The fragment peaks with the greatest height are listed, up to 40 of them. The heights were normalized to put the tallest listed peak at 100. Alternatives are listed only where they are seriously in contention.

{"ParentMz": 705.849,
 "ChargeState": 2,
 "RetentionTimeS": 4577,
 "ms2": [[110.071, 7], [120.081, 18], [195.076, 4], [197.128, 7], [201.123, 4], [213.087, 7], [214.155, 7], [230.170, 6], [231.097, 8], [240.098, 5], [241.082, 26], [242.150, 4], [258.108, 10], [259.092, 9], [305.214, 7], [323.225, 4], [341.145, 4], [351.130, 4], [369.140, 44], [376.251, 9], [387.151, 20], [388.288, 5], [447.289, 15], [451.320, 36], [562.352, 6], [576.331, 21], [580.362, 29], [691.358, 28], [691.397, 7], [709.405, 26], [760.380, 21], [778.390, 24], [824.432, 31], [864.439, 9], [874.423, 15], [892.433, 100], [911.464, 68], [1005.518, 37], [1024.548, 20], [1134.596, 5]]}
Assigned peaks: {"y5": 911.464, "b3-H2O": 369.140, "y1": 451.320, "y4": 824.432, "b2-NH3": 241.082, "b3": 387.151, "y6": 1024.548, "b2": 258.108, "tag ion": 305.214, "b2-H2O": 240.098}
Sequence: EQELSEEDK(tmtpro)
P(correct): 70%
Other contenders: EQELSEDEK(tmtpro) (25%)
The peaks leave doubt about the order of one residue pair.
Precursor neutral mass: 1409.683 Da

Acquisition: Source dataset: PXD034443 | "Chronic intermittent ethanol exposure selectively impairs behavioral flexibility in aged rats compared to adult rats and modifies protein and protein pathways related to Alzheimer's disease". The sample originates from Rattus norvegicus. The protease here was trypsin. MS instrument: Q Exactive HF.